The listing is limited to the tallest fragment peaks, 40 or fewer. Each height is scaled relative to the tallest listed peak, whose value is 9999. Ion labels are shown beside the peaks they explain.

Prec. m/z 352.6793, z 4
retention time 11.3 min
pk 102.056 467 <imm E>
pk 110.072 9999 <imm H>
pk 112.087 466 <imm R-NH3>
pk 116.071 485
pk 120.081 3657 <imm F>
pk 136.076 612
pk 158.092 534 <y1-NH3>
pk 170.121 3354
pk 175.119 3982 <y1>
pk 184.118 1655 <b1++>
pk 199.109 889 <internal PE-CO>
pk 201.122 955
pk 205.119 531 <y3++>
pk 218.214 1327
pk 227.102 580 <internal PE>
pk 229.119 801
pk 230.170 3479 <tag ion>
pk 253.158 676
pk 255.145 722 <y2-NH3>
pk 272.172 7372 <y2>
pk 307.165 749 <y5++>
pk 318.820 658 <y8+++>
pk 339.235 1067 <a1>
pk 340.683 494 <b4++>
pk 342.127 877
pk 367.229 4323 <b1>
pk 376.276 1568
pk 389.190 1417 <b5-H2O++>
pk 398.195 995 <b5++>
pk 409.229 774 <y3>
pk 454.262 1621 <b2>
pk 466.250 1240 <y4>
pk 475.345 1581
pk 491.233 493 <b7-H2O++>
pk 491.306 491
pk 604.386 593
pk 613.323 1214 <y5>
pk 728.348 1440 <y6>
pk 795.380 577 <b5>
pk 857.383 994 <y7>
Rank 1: (tmt)-HSPEDFGHPR - 99%
Intensity explained: 80% | Bond coverage: 9 of 9 | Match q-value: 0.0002 | Order not shown by the fragments: none

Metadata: The sample under study is from Rattus norvegicus. Experimental condition: material: adenohypophysis; multiplexed conditions: negative control and GnRH (gonadorelin) treated. The proteins had been digested by trypsin. Measured on Q Exactive HF (HCD).